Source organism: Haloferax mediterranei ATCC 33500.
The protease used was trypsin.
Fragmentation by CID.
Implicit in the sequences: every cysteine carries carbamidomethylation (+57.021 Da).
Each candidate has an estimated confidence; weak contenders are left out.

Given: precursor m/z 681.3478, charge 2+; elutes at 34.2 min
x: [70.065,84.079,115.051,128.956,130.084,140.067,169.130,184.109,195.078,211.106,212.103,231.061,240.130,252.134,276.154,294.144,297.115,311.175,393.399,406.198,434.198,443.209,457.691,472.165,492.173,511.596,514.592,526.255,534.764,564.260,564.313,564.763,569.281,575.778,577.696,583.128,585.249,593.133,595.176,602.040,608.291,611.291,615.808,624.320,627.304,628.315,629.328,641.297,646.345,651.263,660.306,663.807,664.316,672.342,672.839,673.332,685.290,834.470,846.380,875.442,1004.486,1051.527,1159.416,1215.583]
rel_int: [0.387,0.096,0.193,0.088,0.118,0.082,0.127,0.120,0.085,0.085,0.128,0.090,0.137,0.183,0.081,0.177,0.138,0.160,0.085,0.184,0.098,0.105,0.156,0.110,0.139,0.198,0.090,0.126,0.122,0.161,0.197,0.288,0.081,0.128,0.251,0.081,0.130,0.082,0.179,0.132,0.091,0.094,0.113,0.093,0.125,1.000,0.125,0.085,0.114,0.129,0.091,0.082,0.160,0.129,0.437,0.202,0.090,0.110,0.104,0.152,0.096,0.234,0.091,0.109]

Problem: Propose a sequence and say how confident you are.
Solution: NPVGCGPYKLEK (99%)

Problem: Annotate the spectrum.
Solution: 276.154 is y2, 834.470 is y7, 1051.527 is y9, 526.255 is y9 2+, 624.320 is y11 2+, 212.103 is b2, 311.175 is b3, 585.249 is b6, 1215.583 is b11, 608.291 is b11 2+, 615.808 is y11-NH3 2+, 195.078 is b2-NH3, 294.144 is b3-NH3, 534.764 is b10-H2O 2+, 184.109 is a2, 672.342 is precursor-H2O 2+, 672.839 is precursor-NH3 2+, 70.065 is Imm-P, 84.079 is Imm-K-NH3

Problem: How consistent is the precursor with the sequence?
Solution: Calculation gives m/z 681.3477, hence an error of +0.1 ppm.

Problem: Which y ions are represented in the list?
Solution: y2, y7, y9 and y11.